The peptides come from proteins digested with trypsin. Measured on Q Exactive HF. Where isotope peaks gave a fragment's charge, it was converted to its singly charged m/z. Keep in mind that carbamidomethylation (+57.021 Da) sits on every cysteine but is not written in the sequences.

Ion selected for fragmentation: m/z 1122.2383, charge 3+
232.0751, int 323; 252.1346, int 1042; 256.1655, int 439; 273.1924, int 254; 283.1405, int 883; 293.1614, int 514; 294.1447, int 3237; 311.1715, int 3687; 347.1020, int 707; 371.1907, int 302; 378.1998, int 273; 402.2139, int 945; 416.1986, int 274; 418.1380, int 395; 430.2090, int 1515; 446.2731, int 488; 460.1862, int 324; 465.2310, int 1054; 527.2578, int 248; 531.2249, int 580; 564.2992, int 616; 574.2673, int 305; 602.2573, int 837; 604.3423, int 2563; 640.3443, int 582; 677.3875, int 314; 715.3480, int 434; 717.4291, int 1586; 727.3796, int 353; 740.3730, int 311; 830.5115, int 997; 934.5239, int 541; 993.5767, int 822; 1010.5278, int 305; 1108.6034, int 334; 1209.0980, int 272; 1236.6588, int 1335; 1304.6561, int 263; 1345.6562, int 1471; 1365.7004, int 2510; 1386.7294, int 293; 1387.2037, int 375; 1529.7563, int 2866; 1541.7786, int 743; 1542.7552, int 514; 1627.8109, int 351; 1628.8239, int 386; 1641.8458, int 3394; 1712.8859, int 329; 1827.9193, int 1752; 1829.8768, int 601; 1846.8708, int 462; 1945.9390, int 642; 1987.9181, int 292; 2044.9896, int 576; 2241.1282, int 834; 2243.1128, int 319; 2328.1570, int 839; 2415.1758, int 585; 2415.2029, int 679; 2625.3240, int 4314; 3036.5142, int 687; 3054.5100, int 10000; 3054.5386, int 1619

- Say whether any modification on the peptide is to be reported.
  Yes, this peptide has dioxidation on W17.

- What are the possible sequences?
  NPVPGGAFPISSPVVVW(+31.99)SPVGGCHGSIIVSSGSK
Estimated confidence: probable
Other candidates: nothing close

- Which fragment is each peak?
  283.14 int(PGGA) | 293.16 b3-H2O+ | 294.14 b3-NH3+ | 311.17 b3+ | 371.19 int(SSPV) | 378.20 y4+ | 430.21 int(PGGAF) | 465.23 y5+ | 527.26 int(PGGAFP) | 564.30 y6+ | 677.39 y7+ | 740.37 b8+ | 934.52 y10+ | 1304.66 y26-NH3++ | 1345.66 y14+ | 1386.73 y27++ | 1541.78 y16+ | 1628.82 y17+ | 1829.88 y18-NH3+ | 1846.87 y18+ | 1945.94 y19+ | 2044.99 y20+ | 2241.13 y22+ | 2328.16 y23+ | 2415.20 y24+ | 2625.32 y26+ | 3036.51 y31-H2O+ | 3054.54 y31+